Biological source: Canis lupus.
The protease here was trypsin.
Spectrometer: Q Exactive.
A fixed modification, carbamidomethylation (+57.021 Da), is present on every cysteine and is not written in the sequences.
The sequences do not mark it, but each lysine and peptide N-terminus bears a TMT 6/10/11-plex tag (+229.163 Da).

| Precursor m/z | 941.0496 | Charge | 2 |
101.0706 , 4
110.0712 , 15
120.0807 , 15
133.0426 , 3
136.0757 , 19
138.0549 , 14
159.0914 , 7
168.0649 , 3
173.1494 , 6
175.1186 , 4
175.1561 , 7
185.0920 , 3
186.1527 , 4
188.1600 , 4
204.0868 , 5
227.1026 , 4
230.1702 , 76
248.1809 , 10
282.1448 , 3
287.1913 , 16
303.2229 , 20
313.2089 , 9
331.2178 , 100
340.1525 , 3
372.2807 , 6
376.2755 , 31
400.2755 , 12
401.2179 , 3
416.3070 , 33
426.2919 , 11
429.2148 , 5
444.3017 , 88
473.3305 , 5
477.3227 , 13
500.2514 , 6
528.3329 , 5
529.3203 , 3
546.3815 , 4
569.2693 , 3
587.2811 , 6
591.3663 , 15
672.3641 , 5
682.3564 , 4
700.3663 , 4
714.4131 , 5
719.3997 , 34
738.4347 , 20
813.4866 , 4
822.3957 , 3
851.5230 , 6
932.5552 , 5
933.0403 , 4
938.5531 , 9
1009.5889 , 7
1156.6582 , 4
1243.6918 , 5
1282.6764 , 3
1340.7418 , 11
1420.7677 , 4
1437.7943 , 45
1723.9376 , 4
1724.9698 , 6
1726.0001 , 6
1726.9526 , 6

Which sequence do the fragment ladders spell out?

With m/z 941.0496 and charge 2+, the precursor has a neutral mass of 1880.085 Da.

y series, read from the C-terminus, beginning at water plus a proton (19.018):
y1 376.2755: +357.2577 = K(+229.16)
y2 477.3227: +101.0472 = T
y3 591.3663: +114.0436 = N
y4 738.4347: +147.0684 = F
y5 851.5230: +113.0883 = L/I
y6 938.5531: +87.0301 = S
y7 1009.5889: +71.0358 = A
y8 1156.6582: +147.0693 = F
y9 1243.6918: +87.0336 = S
y10 1340.7418: +97.0500 = P
y11 1437.7943: +97.0525 = P
Last y ion to whole peptide (MH+): 443.30 = tentatively L/I + T, after taking off the terminal +229.16, order unknown

The b ladder begins at 1.007 (a proton) and is read from the N-terminus:
b1 331.2178: +330.2105 = T with the terminal +229.16
b2 444.3017: +113.0839 = L/I

The matched peptide is TIPPSFASIFNTK, calculated mass 1880.081 Da. Telling L from I takes more than these masses.

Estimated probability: 99%
Fragment matches:
immonium F: 120.0807
internal PS: 185.0920
intact tag: 230.1702
internal PPS: 282.1448
a1: 303.2229
b1: 331.2178
y1: 376.2755
a2: 416.3070
b2-H2O: 426.2919
internal PPSF: 429.2148
b2: 444.3017
y2: 477.3227
internal PPSFA: 500.2514
internal PPSFAS: 587.2811
y3: 591.3663
y11²⁺: 719.3997
y4: 738.4347
y5: 851.5230
y6: 938.5531
y7: 1009.5889
y8: 1156.6582
y9: 1243.6918
y10: 1340.7418
y11-NH3: 1420.7677
y11: 1437.7943